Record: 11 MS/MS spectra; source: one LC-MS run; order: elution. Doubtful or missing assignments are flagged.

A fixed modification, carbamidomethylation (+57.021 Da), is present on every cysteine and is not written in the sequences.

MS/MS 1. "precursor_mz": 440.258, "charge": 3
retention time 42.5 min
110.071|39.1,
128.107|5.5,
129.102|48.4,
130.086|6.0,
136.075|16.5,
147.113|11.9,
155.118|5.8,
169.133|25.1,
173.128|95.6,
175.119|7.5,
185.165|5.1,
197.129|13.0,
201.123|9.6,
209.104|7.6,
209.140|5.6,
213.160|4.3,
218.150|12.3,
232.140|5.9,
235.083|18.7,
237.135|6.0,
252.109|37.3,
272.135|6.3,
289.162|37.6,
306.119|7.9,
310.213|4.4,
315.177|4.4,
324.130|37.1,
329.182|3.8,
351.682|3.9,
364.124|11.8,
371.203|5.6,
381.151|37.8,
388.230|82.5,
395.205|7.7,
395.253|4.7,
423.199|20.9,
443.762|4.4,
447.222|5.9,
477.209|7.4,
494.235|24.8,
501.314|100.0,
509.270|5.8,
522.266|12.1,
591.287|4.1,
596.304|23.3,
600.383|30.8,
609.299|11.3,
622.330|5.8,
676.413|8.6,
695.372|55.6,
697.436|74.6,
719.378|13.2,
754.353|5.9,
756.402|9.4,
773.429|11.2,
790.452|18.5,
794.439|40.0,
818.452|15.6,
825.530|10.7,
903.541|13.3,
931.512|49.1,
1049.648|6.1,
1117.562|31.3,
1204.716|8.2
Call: NHEIKPVIVGGR 0.99
PTMs: none | Matched intensity: 52% | Backbone bonds with an ion: 11 of 11 | Observed mass: 1317.752 Da | Specificity: one end was not made by the enzyme | Residues whose order the peaks leave open: none
Peak labels: 501.314 -> y5, 388.230 -> y4, 697.436 -> y7, 110.071 -> immonium H, 381.151 -> b3, 289.162 -> y3, 252.109 -> b2, 600.383 -> y6, 169.133 -> int(PV-CO), 494.235 -> b4, 235.083 -> b2-NH3, 790.452 -> a7, 818.452 -> b7, 719.378 -> b6, 197.129 -> int(PV), 364.124 -> b3-NH3, 825.530 -> y8, 1204.716 -> y11, 175.119 -> y1, 477.209 -> b4-NH3, 272.135 -> y3-NH3, 1049.648 -> y10-H2O, 232.140 -> y2, 622.330 -> b5, 371.203 -> y4-NH3, 185.165 -> int(VI-CO), 310.213 -> int(PVI), 213.160 -> int(VI), 351.682 -> b6-NH3++

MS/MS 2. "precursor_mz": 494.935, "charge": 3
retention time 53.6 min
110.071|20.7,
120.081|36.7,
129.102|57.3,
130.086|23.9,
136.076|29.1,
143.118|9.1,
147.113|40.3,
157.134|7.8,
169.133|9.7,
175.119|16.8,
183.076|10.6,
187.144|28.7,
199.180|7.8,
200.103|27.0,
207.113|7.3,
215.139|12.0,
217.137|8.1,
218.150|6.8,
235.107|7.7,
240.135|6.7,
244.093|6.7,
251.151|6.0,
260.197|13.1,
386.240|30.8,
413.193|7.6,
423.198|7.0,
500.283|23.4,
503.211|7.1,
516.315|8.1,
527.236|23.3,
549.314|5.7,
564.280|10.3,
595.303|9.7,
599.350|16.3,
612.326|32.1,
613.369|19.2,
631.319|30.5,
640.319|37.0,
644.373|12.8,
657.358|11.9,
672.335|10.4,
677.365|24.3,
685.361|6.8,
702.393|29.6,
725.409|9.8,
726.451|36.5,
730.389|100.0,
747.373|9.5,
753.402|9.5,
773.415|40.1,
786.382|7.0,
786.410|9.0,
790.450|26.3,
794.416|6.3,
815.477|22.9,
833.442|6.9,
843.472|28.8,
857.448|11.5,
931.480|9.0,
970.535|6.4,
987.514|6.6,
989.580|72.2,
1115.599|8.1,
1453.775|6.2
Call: FQHNIIMVNPAAK 0.99
PTMs: none | Matched intensity: 43% | Backbone bonds with an ion: 9 of 12 | Observed mass: 1481.783 Da | Specificity: one end was not made by the enzyme | Residues whose order the peaks leave open: F1-H3, P10-A11
Peak labels: 730.389 -> y7, 129.102 -> y1-H2O, 147.113 -> y1, 640.319 -> b5, 120.081 -> immonium F, 612.326 -> a5, 386.240 -> y4, 843.472 -> y8, 130.086 -> y1-NH3, 500.283 -> y5, 527.236 -> b4, 110.071 -> immonium H, 599.350 -> y6, 725.409 -> a6, 753.402 -> b6, 413.193 -> b3, 218.150 -> y2, 240.135 -> int(PAA)

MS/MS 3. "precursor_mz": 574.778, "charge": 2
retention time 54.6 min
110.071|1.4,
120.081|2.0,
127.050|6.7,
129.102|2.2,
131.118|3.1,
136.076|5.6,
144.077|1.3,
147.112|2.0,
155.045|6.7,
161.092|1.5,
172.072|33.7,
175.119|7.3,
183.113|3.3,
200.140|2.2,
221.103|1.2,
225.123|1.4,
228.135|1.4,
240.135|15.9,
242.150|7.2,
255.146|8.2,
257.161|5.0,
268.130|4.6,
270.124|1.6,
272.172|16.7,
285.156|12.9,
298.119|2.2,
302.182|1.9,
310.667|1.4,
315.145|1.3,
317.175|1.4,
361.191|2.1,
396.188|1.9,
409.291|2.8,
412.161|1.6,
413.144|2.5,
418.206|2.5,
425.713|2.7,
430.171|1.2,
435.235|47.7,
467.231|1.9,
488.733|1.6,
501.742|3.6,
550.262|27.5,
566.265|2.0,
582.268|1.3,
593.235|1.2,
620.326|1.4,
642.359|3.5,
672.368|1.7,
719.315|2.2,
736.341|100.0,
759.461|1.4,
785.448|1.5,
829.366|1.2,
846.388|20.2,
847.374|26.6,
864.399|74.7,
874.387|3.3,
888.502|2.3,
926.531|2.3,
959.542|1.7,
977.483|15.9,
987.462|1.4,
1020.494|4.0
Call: GNIQWDYPR 0.99
PTMs: none | Matched intensity: 82% | Backbone bonds with an ion: 7 of 8 | Observed mass: 1147.541 Da | Specificity: one end was not made by the enzyme | Residues whose order the peaks leave open: G1-N2
Peak labels: 736.341 -> y5, 864.399 -> y6, 435.235 -> y3, 172.072 -> b2, 550.262 -> y4, 847.374 -> y6-NH3, 846.388 -> y6-H2O, 272.172 -> y2, 977.483 -> y7, 285.156 -> b3, 255.146 -> y2-NH3, 175.119 -> y1, 242.150 -> int(IQ), 155.045 -> b2-NH3, 136.076 -> immonium Y, 257.161 -> a3, 268.130 -> b3-NH3, 418.206 -> y3-NH3, 719.315 -> y5-NH3, 200.140 -> int(NI-CO), 566.265 -> precursor-NH3++, 396.188 -> b4-NH3, 228.135 -> int(NI), 144.077 -> a2, 315.145 -> int(QW), 582.268 -> b5-NH3, 593.235 -> int(QWDY), 430.171 -> int(QWD)

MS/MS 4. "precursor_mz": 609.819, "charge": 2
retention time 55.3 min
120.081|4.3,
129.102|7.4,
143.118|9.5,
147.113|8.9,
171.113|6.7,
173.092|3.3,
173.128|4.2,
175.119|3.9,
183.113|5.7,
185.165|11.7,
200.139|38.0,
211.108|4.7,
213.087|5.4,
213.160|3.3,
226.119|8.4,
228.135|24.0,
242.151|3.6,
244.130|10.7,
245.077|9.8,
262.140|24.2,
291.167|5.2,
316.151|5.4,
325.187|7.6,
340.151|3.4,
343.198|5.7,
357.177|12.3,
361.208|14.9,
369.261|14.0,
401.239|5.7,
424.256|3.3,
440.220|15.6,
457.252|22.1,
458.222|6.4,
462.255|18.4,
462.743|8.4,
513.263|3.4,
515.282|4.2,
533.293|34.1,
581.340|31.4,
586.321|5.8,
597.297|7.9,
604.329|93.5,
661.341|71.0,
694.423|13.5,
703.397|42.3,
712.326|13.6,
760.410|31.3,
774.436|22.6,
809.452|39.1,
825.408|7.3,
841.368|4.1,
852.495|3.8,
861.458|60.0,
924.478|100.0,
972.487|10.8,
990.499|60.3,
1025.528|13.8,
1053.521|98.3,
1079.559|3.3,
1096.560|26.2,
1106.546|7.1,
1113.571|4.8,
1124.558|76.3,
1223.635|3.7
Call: NLETVGFPNAR selected as M+1 0.99
PTMs: none | Matched intensity: 28% | Backbone bonds with an ion: 7 of 10 | Observed mass: 1217.623 Da (M+1 peak) | Residues whose order the peaks leave open: N1-L2, G6-F7, P8-N9
Peak labels: 661.341 -> y6, 990.499 -> y9, 861.458 -> y8, 200.139 -> a2, 760.410 -> y7, 228.135 -> b2, 457.252 -> y4, 357.177 -> b3, 972.487 -> b9, 458.222 -> b4, 211.108 -> b2-NH3, 120.081 -> immonium F, 175.119 -> y1, 340.151 -> b3-NH3

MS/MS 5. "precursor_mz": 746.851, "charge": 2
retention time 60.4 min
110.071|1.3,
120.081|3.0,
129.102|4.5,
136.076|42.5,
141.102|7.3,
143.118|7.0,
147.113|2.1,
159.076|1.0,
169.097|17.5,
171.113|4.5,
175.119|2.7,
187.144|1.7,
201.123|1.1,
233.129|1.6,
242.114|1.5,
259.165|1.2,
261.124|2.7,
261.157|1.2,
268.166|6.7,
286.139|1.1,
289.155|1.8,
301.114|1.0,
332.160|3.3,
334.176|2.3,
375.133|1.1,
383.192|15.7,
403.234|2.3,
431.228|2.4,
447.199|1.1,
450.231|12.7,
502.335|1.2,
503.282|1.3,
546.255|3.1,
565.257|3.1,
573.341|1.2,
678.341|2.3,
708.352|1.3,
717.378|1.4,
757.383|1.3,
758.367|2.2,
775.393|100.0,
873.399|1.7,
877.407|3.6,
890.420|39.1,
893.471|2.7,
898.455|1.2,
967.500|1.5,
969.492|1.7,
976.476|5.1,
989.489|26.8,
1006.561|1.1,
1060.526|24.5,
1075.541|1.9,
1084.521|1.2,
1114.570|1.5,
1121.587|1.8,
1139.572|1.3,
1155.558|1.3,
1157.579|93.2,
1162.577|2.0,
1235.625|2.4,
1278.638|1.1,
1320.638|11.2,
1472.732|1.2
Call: GDASSVVCDVLENK 0.90
PTMs: only the fixed ones | Matched intensity: 7% | Backbone bonds with an ion: 9 of 13 | Observed mass: 1491.687 Da | Specificity: one end was not made by the enzyme | Residues whose order the peaks leave open: G1-D2, A3-S4, D9-V10, L11-E12
Peak labels: 1320.638 -> y12, 976.476 -> y8, 129.102 -> y1-H2O, 877.407 -> y7, 147.113 -> y1, 1162.577 -> y10, 1075.541 -> y9, 717.378 -> y6, 503.282 -> y4, 261.157 -> y2

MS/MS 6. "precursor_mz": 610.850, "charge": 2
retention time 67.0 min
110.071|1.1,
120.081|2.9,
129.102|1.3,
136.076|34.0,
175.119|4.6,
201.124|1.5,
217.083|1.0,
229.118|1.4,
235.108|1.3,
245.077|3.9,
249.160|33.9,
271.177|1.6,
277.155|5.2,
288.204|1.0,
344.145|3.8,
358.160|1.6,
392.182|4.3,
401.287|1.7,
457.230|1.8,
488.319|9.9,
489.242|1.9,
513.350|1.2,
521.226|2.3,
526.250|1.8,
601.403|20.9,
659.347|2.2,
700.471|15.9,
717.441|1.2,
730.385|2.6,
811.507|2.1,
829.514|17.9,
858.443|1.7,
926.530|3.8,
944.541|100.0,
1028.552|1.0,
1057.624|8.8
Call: YIDEVISIIR 0.99
PTMs: none | Matched intensity: 93% | Backbone bonds with an ion: 9 of 9 | Observed mass: 1219.685 Da | Specificity: one end was not made by the enzyme | Residues whose order the peaks leave open: none
Peak labels: 944.541 -> y8, 136.076 -> immonium Y, 249.160 -> a2, 601.403 -> y5, 829.514 -> y7, 700.471 -> y6, 488.319 -> y4, 1057.624 -> y9, 277.155 -> b2, 175.119 -> y1, 392.182 -> b3, 245.077 -> int(DE), 344.145 -> int(DEV), 926.530 -> y8-H2O, 521.226 -> b4, 811.507 -> y7-H2O, 457.230 -> int(IDEV), 401.287 -> y3, 271.177 -> y2-NH3, 358.160 -> int(IDE), 201.124 -> int(IS), 229.118 -> int(ID), 217.083 -> int(DE-CO), 288.204 -> y2

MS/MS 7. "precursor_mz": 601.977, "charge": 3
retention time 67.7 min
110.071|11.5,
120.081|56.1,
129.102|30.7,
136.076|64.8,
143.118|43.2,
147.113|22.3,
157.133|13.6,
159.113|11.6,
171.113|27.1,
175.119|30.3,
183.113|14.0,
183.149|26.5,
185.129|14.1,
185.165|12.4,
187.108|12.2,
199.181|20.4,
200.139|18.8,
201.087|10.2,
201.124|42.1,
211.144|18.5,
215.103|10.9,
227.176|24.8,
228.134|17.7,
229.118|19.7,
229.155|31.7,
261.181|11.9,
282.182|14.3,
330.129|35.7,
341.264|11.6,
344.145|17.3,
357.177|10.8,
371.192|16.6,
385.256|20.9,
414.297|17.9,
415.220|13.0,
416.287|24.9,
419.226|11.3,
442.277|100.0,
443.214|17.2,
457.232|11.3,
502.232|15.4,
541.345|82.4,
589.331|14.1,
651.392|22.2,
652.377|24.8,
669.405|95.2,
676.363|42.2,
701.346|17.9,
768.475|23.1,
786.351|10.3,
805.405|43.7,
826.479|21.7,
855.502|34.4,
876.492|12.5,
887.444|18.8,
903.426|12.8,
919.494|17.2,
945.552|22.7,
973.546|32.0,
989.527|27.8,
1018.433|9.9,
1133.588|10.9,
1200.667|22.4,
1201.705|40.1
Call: VDDILDDYSVQVGPIR 0.99
PTMs: none | Matched intensity: 39% | Backbone bonds with an ion: 12 of 15 | Observed mass: 1802.909 Da | Specificity: one end was not made by the enzyme | Residues whose order the peaks leave open: V1-D2, L5-D6, P14-I15
Peak labels: 442.277 -> y4, 669.405 -> y6, 541.345 -> y5, 136.076 -> immonium Y, 330.129 -> b3, 855.502 -> y8, 175.119 -> y1, 652.377 -> y6-NH3, 768.475 -> y7, 385.256 -> y3, 344.145 -> int(DDI), 443.214 -> b4, 415.220 -> a4, 187.108 -> a2, 457.232 -> int(DDIL), 1133.588 -> y10, 215.103 -> b2, 786.351 -> b7, 1018.433 -> b9-H2O

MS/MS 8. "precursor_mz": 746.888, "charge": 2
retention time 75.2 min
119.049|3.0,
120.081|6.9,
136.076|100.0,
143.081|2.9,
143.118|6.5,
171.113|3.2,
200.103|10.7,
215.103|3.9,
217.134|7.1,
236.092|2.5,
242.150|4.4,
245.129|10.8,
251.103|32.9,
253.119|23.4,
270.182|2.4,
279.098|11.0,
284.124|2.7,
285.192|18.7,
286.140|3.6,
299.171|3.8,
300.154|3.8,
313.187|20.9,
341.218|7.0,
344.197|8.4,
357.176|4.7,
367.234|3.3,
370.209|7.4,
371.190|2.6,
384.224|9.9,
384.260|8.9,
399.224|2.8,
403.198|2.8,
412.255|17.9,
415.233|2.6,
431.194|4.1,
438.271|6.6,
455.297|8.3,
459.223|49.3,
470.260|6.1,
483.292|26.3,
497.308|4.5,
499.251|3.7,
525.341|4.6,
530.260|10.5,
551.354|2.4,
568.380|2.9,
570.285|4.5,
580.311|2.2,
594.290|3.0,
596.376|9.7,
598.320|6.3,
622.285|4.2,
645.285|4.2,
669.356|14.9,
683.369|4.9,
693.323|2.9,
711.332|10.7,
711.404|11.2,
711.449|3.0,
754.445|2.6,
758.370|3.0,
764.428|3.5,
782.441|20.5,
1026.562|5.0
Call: AAGIVAIDAPFVDYA 0.99
PTMs: none | Matched intensity: 79% | Backbone bonds with an ion: 10 of 14 | Observed mass: 1491.761 Da | Specificity: one end was not made by the enzyme | Residues whose order the peaks leave open: P10-F11, V12-D13, Y14-A15
Peak labels: 136.076 -> immonium Y, 459.223 -> int(PFVD), 251.103 -> int(DY-CO), 483.292 -> b6, 253.119 -> y2, 313.187 -> b4, 782.441 -> b9, 285.192 -> a4, 412.255 -> b5, 711.404 -> b8, 279.098 -> int(DY), 245.129 -> int(PF), 711.332 -> y6, 200.103 -> b3, 596.376 -> b7, 384.260 -> a5, 344.197 -> int(PFV), 455.297 -> a6, 217.134 -> int(PF-CO), 341.218 -> int(AGIV), 120.081 -> immonium F, 143.118 -> int(GI-CO), 1026.562 -> b11, 242.150 -> int(AGI), 622.285 -> int(PFVDY), 431.194 -> int(DAPF), 215.103 -> int(VD), 300.154 -> int(AID), 764.428 -> b9-H2O, 171.113 -> int(GI), 693.323 -> y6-H2O, 568.380 -> a7, 143.081 -> b2, 399.224 -> int(VAID), 284.124 -> int(DAP), 754.445 -> a9, 371.190 -> int(AIDA), 415.233 -> int(APFV), 270.182 -> int(GIV)

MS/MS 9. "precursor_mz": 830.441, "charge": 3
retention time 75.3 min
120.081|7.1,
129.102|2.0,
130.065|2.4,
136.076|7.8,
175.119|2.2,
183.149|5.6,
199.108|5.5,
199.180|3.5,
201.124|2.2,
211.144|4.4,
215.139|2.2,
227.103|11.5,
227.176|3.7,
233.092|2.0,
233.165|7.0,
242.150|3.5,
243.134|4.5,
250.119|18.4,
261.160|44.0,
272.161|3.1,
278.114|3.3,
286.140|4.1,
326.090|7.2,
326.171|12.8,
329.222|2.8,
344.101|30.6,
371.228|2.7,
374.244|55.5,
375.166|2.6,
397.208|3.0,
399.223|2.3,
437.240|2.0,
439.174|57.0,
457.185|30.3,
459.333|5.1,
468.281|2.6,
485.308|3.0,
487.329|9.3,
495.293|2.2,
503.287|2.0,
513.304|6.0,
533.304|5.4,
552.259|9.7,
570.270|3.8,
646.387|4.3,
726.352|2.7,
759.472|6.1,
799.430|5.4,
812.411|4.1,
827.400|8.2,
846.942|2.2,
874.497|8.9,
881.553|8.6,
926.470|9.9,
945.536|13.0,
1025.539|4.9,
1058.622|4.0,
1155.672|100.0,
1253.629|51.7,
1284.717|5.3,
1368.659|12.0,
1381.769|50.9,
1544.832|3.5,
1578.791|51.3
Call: TGLQLIGDIPLDPMVVTHDLEGR 0.90
PTMs: none | Matched intensity: 23% | Backbone bonds with an ion: 10 of 22 | Observed mass: 2488.301 Da | Residues whose order the peaks leave open: T1-L3, Q4-L5, I6-I9, P10-L11, P13-M14, H18-G22
Peak labels: 1253.629 -> y11, 1578.791 -> y14, 326.171 -> int(DIP), 1368.659 -> y12, 926.470 -> y8, 827.400 -> y7, 513.304 -> b5, 1025.539 -> y9, 286.140 -> int(IGD), 272.161 -> b3, 485.308 -> a5, 726.352 -> y6, 399.223 -> int(LIGD), 495.293 -> b5-H2O, 175.119 -> y1

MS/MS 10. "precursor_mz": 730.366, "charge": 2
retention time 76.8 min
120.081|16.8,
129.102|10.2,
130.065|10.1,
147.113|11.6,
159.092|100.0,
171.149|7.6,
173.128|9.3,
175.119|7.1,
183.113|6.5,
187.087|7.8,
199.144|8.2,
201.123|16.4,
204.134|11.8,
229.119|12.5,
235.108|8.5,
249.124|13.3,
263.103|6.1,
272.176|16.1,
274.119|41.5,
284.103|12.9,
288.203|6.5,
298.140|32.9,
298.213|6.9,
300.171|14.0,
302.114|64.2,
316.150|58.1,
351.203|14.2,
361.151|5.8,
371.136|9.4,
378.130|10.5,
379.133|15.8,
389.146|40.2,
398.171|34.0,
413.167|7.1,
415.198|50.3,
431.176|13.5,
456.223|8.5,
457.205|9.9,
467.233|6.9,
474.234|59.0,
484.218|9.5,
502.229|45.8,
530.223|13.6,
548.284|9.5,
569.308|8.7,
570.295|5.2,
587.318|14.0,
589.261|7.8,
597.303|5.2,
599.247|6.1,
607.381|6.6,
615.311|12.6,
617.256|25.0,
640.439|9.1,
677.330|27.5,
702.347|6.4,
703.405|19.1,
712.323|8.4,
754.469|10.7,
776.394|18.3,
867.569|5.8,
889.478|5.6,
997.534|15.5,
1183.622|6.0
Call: EFWNEFSIFLK 0.50
Observed mass: 1458.717 Da
Peak labels: 159.092 -> immonium W, 120.081 -> immonium F, 997.534 -> y8, 249.124 -> a2, 147.113 -> y1, 129.102 -> y1-H2O, 607.381 -> y5, 1183.622 -> y9

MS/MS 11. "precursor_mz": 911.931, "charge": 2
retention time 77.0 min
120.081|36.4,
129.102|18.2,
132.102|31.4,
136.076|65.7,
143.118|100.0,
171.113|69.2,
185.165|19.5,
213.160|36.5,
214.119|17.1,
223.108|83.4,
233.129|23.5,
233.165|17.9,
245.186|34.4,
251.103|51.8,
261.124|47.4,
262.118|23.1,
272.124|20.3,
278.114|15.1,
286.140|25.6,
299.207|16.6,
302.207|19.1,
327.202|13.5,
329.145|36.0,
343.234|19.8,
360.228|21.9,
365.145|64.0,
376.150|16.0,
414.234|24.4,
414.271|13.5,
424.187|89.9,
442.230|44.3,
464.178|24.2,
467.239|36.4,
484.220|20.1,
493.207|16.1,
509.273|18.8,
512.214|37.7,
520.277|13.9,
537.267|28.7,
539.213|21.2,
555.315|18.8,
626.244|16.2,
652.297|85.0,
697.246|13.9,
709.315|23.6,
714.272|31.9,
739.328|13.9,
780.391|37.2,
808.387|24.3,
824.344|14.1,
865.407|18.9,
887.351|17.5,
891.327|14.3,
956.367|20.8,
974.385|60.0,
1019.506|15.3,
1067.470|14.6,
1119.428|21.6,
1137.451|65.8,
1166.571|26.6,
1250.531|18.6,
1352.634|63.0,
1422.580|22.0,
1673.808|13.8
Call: SYNFSDPYYIDGVGLL 0.99
PTMs: none | Matched intensity: 54% | Backbone bonds with an ion: 11 of 15 | Observed mass: 1821.847 Da | Specificity: one end was not made by the enzyme | Residues whose order the peaks leave open: S1-Y2, S5-D6, P7-Y8, D11-G12
Peak labels: 424.187 -> int(PYY), 652.297 -> int(PYYID), 223.108 -> a2, 1137.451 -> b9, 136.076 -> immonium Y, 365.145 -> b3, 974.385 -> b8, 251.103 -> b2, 512.214 -> b4, 120.081 -> immonium F, 329.145 -> int(DGVG), 245.186 -> y2, 714.272 -> b6, 132.102 -> y1, 537.267 -> int(PYYI), 286.140 -> int(IDG), 464.178 -> int(NFSD), 709.315 -> int(PYYIDG), 1422.580 -> b12, 539.213 -> int(DPYY), 272.124 -> int(DGV), 484.220 -> a4, 302.207 -> y3, 555.315 -> y6-H2O, 1250.531 -> b10, 214.119 -> int(GVG), 376.150 -> int(DPY), 697.246 -> b6-NH3, 327.202 -> int(GVGL)

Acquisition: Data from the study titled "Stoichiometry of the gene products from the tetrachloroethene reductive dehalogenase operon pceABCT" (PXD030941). enzyme=trypsin. Acquisition instrument: Orbitrap Exploris 480.